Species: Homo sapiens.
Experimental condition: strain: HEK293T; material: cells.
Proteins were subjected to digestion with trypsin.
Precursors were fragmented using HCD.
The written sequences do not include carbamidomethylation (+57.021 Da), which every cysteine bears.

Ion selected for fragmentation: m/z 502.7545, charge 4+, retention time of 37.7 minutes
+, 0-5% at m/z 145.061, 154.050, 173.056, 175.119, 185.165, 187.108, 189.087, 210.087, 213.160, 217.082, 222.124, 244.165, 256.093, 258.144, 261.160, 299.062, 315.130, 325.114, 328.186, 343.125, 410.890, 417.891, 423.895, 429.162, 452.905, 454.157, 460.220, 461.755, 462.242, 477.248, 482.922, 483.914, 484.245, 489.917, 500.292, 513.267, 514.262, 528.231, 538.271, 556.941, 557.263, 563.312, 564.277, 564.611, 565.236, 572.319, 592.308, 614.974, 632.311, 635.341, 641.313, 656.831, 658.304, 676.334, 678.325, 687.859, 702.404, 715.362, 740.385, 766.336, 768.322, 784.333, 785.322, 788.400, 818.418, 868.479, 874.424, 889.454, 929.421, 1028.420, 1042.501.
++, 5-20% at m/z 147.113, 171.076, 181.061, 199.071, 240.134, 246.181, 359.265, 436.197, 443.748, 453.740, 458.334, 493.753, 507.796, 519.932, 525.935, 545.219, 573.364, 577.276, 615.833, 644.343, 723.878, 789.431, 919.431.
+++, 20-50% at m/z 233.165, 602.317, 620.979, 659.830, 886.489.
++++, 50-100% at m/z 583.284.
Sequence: FIGDEKDKRPGSLETCR
Reliability: firm, 99%
PTMs: only the fixed ones | Chemical formula: C84H138N26O29S | Precursor error: +2.2 ppm | Intensity explained: 50% | Backbone bonds with an ion: 13 of 16 | Protein match: CWF19-like protein 2 (CWF19L2, Q2TBE0) | Residues: 332-348 | Organism: Homo sapiens
Marked peaks:
internal GS	145.061
internal GD	173.056
y1	175.119
y3-NH3++	210.087
a2	233.165
internal EK-H2O	240.134
internal EK	258.144
b2	261.160
y3	436.197
y8++	460.220
y12+++	482.922
y13+++	525.935
y9++	538.271
y14+++	564.277
y14+++ 13C	564.611
y4	565.236
y15+++	583.284
y10++	602.317
y16+++	620.979
b12-H2O++	656.831
y11++	659.830
y5	678.325
y12-NH3++	715.362
y12++	723.878
y13++	788.400
y15++	874.424
y8	919.431